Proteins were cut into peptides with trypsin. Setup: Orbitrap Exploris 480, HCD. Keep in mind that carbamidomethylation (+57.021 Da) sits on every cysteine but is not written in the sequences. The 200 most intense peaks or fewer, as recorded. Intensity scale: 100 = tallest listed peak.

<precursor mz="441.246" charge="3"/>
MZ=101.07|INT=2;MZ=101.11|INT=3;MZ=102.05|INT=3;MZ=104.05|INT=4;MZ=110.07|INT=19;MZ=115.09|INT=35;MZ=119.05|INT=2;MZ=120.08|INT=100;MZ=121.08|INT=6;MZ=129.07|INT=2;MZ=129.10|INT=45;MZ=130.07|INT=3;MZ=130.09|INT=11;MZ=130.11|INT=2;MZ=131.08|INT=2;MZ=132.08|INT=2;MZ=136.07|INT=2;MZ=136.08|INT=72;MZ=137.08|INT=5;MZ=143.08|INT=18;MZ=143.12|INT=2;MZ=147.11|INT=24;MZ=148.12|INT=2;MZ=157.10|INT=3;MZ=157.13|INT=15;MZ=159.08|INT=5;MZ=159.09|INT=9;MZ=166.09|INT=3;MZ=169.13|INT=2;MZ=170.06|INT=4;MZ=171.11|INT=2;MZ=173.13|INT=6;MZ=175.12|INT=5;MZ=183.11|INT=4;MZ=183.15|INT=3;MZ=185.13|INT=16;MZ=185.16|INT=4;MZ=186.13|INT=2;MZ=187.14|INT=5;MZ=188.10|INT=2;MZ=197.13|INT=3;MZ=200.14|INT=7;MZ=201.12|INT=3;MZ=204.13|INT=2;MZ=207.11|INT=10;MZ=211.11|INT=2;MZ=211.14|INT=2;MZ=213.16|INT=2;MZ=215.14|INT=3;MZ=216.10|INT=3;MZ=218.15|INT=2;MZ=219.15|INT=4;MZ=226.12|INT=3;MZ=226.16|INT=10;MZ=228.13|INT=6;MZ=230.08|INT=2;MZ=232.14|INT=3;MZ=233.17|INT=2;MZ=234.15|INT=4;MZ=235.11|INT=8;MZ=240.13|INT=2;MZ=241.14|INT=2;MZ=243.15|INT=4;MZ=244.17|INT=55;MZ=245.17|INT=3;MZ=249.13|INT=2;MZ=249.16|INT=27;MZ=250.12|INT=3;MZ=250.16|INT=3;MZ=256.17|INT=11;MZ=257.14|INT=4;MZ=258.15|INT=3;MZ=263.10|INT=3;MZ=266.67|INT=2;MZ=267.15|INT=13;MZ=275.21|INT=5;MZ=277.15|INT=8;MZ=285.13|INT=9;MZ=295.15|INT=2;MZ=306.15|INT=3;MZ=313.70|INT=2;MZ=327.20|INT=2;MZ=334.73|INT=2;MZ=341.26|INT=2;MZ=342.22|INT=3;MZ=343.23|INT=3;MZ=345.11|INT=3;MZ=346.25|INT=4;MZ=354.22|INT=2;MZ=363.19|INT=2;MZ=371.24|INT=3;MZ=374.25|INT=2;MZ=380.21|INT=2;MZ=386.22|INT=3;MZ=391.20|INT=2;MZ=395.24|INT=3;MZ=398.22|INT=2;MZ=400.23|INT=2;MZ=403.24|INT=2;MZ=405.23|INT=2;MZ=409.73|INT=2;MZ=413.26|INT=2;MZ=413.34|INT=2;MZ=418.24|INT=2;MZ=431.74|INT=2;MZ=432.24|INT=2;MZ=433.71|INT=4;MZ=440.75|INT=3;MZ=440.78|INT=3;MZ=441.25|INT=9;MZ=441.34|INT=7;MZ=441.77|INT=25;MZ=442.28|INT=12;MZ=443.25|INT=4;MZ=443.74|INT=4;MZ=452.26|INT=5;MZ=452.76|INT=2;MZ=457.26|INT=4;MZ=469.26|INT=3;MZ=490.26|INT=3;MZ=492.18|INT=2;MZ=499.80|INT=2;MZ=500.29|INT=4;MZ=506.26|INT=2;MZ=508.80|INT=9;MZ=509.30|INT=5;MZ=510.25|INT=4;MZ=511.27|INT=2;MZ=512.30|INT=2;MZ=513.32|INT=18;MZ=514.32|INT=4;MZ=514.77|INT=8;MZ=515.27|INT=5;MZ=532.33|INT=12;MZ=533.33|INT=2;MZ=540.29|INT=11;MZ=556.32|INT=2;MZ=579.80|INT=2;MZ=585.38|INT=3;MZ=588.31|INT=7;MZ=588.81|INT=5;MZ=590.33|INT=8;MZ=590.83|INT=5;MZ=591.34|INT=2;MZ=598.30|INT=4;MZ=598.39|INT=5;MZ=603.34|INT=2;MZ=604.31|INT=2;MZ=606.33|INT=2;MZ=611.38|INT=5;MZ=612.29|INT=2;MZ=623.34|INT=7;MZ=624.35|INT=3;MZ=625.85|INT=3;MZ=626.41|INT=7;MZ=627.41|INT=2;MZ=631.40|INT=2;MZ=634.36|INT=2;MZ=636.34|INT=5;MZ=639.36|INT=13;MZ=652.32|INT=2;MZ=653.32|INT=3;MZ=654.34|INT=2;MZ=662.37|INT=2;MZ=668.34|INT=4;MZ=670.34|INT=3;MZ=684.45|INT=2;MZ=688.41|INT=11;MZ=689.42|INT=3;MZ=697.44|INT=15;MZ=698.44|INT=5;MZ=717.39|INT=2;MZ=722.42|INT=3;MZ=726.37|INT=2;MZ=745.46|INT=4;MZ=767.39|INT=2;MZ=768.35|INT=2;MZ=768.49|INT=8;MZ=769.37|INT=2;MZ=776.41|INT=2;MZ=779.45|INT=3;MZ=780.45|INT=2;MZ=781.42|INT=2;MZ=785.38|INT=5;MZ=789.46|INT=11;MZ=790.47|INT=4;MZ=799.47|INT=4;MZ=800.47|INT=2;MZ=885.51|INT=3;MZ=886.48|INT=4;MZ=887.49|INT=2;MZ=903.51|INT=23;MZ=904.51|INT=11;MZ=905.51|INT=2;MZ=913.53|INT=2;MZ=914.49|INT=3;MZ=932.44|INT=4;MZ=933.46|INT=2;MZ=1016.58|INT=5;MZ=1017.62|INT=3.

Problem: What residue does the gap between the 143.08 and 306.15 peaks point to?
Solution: Taking the difference yields 163.07, in agreement with tyrosine (Y), residue mass 163.06.

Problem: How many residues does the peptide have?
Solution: 12 residues in total.

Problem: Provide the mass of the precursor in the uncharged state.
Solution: It comes to 1320.716 Da, via (m/z − 1.00728) × 3.

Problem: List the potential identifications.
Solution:
- AAYLNTGVWAKK, probability 99%

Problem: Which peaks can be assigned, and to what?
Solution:
* 101.11 = immonium K
* 115.09 = a2
* 129.10 = y1-H2O
* 130.09 = y1-NH3
* 130.11 = y1-H2O+i
* 136.08 = immonium Y
* 137.08 = immonium Y+i
* 143.08 = b2
* 147.11 = y1
* 148.12 = y1+i
* 159.09 = immonium W
* 258.15 = y4-NH3²⁺
* 266.67 = y4²⁺
* 275.21 = y2
* 306.15 = b3
* 346.25 = y3
* 386.22 = y7-H2O²⁺
* 391.20 = internal YLN
* 395.24 = y7²⁺
* 443.25 = y8-H2O²⁺
* 443.74 = y8-NH3²⁺
* 452.26 = y8²⁺
* 452.76 = y8²⁺+i
* 499.80 = y9-H2O²⁺
* 500.29 = y9-NH3²⁺
* 508.80 = y9²⁺
* 509.30 = y9²⁺+i
* 532.33 = y4
* 533.33 = y4+i
* 579.80 = b11-NH3²⁺
* 588.31 = b11²⁺
* 588.81 = b11²⁺+i
* 590.33 = y10²⁺
* 590.83 = y10²⁺+i
* 625.85 = y11²⁺
* 631.40 = y5
* 688.41 = y6
* 689.42 = y6+i
* 789.46 = y7
* 790.47 = y7+i
* 886.48 = y8-NH3
* 887.49 = y8-NH3+i
* 903.51 = y8
* 904.51 = y8+i
* 905.51 = y8+2i
* 1016.58 = y9
Likely interfering peptide: HFLAAVPK [z=2] - y2 244.17, b2 285.13, y3 343.23, b4 469.26, b5 540.29, y6 598.39, b6 639.36, y7 745.46